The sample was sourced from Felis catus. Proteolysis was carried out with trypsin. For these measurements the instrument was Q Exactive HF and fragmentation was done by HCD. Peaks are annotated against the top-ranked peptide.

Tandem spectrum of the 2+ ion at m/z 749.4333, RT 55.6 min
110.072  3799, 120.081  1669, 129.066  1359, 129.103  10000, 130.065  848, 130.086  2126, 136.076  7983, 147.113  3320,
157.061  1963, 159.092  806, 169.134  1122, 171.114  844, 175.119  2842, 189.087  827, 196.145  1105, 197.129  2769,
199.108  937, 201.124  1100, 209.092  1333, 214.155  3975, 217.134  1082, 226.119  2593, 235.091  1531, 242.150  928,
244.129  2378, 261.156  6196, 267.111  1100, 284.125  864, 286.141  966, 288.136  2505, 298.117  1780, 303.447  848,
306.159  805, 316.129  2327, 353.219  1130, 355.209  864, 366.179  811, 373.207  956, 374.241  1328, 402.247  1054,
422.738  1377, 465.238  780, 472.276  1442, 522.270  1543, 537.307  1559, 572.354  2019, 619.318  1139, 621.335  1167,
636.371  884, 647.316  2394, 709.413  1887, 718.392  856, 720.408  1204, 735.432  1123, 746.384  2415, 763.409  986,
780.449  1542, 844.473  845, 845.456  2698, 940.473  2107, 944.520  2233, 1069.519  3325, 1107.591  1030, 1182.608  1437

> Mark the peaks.
147.113 = y1; 261.156 = y2; 374.241 = y3; 537.307 = y4; 636.371 = y5; 242.150 = b2; 763.409 = b7; 129.103 = y1-H2O; 130.086 = y1-NH3; 244.129 = y2-NH3; 647.316 = b6-NH3; 746.384 = b7-NH3; 373.207 = b7-H2O^2+; 844.473 = b8-H2O; 845.456 = b8-NH3; 422.738 = b8-H2O^2+; 944.520 = b9-NH3; 472.276 = b9-H2O^2+; 1107.591 = b10-NH3; 214.155 = a2; 171.114 = internal IG; 267.111 = internal EH; 286.141 = internal GVE; 366.179 = internal VEH; 110.072 = imm H; 136.076 = imm Y

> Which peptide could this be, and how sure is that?
1. QIGVEHVVVYINK (secure)
Probably co-isolated: EWIEC(cam)AHGIGGIR/2 at m/z 749.36, with 175.119 = y1; 316.129 = b2; 402.247 = y4; 572.354 = y6; 709.413 = y7; 780.449 = y8; 940.473 = y9; 1069.519 = y10; 1182.608 = y11